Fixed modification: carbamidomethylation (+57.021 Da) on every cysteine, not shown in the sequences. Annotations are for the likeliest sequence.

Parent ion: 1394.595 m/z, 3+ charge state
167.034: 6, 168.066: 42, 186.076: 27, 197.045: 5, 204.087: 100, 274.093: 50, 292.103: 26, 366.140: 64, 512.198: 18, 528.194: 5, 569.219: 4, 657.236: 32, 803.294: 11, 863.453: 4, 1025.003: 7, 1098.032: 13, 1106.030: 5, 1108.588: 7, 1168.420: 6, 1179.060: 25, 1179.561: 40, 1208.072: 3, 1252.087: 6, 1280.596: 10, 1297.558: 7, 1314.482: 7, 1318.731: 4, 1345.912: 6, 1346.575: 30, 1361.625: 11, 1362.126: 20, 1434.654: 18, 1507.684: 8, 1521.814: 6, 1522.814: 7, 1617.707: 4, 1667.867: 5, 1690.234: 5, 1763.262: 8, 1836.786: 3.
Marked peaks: none made
Shortlist: no confident match
Neutral mass: 4180.763 Da

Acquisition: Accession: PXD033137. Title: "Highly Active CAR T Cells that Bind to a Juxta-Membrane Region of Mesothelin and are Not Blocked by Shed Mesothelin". The material is from Homo sapiens. Sample details: extract: anti-MSLN affinity-purified shed MSLN, trypsin digest; fraction: fraction 5. Proteolytic enzyme: trypsin. Which instrument? Orbitrap Fusion.